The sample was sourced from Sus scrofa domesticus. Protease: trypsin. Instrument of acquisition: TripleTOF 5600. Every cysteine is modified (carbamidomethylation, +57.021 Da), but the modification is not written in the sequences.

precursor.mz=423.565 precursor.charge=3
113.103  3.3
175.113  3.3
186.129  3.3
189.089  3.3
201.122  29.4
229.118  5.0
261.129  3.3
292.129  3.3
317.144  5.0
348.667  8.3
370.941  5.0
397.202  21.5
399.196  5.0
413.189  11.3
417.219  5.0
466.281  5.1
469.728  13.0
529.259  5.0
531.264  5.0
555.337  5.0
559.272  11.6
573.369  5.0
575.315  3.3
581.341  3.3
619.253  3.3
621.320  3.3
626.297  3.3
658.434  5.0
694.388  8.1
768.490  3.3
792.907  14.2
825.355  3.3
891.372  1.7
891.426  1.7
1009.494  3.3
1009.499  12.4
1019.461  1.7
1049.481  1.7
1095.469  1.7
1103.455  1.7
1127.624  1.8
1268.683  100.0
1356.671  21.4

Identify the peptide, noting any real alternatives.
CRLEHELAIK
Posterior probability: 0.99

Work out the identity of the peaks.
b(2) (317.144); b(5)++ (348.667); b(6)++ (413.189); b(7)++ (469.728); b(4) (559.272); y(5) (573.369); b(6) (825.355); b(8) (1009.494); p (1268.683)

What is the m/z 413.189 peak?
The m/z 413.189 peak is b(6)++, meaning the first 6 residues (CRLEHE), charge 2+.